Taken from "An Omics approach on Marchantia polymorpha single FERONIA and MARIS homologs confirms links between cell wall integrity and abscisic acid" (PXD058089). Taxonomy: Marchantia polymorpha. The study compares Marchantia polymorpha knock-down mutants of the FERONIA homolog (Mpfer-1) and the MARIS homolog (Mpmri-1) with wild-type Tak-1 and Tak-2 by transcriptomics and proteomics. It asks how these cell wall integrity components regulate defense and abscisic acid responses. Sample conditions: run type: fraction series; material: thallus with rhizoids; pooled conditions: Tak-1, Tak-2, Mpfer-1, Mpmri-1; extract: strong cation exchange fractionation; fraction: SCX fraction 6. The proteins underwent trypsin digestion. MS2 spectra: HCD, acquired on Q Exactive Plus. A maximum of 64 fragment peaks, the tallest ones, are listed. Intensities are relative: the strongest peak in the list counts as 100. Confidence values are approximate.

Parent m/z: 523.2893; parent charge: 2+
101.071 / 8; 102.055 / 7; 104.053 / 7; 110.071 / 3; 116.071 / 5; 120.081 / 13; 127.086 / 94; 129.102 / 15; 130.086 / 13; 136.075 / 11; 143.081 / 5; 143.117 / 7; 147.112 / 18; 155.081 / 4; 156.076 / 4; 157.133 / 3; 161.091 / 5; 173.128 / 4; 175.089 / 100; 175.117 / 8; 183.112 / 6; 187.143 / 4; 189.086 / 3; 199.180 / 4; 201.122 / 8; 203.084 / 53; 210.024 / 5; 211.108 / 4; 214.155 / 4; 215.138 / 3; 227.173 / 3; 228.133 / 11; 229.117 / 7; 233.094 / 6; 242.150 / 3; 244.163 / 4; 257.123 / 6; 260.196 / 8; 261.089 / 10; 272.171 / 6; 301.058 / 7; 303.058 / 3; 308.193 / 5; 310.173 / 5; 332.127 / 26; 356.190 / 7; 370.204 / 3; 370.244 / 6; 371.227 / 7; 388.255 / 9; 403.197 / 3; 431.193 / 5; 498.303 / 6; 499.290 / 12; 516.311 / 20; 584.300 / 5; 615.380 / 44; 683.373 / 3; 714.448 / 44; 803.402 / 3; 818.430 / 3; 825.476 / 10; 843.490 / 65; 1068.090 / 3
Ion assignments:
101.07,imm Q
102.06,imm E
104.05,imm M
129.10,y1-H2O
130.09,y1-NH3
147.11,y1
175.09,a2
201.12,internal EV-CO
203.08,b2
211.11,internal EV-H2O
214.16,internal QL-CO
228.13,internal VQ
229.12,internal EV
233.09,internal ME-CO
242.15,internal QL
257.12,internal QQ
260.20,y2
261.09,internal ME
308.19,y5^2
332.13,b3
356.19,internal VQQ
370.20,internal QQL
370.24,y3-H2O
371.23,y3-NH3
388.26,y3
403.20,a4
431.19,b4
498.30,y4-H2O
499.29,y4-NH3
516.31,y4
615.38,y5
714.45,y6
825.48,y7-H2O
843.49,y7
Peptide matches:
  AMEVVQQLK | 99%
PTMs: none
Elemental formula: C45H80N12O14S
Matched intensity: 70%
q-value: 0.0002